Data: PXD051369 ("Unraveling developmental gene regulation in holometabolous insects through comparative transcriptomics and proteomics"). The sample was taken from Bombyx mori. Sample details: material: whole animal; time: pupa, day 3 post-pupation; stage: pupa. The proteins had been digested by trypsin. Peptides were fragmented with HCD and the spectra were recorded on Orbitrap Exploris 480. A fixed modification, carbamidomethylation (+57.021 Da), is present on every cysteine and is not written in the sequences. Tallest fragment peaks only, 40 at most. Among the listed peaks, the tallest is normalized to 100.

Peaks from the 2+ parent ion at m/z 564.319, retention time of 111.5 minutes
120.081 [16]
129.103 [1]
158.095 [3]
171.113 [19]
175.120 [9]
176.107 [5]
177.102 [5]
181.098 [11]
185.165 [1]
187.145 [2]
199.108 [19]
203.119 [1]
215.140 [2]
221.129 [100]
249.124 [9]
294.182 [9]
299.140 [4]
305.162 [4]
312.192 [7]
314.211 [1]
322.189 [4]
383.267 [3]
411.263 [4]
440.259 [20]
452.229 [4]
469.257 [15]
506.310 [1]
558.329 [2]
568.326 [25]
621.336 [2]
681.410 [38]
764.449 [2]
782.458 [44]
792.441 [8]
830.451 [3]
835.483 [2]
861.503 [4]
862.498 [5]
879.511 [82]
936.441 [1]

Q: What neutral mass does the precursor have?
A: 1126.623 Da = 2 × (m/z − 1.00728).

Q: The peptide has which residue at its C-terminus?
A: Arginine (R).

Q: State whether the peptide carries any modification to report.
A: No, nothing to report.

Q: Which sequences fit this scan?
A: TFPTLVFFR - 0.99

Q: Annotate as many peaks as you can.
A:
* 120.081 = imm. F
* 158.095 = y1-NH3+
* 171.113 = internal PT-CO
* 175.120 = y1+
* 181.098 = internal PT-H2O
* 187.145 = internal TL-CO
* 199.108 = internal PT
* 215.140 = internal TL
* 221.129 = a2+
* 249.124 = b2+
* 294.182 = internal PTL-H2O
* 305.162 = y2-NH3+
* 312.192 = internal PTL
* 322.189 = y2+
* 411.263 = internal PTLV
* 440.259 = y7++
* 452.229 = y3-NH3+
* 469.257 = y3+
* 558.329 = internal PTLVF
* 568.326 = y4+
* 681.410 = y5+
* 764.449 = y6-H2O+
* 782.458 = y6+
* 861.503 = y7-H2O+
* 879.511 = y7+

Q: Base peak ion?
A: The peak at m/z 221.129 belongs to a2+, i.e. the first 2 residues (TF), charge 1+, minus CO.

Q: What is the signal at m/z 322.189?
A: The peak at m/z 322.189 belongs to y2+, i.e. the last 2 residues (FR), charge 1+.

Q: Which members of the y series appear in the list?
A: y1, y2, y3, y4, y5, y6 and y7.

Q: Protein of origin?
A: Thioredoxin domain-containing protein (A0A8R2DP23), residues 754 to 762; number of other genes with the same peptide: 3.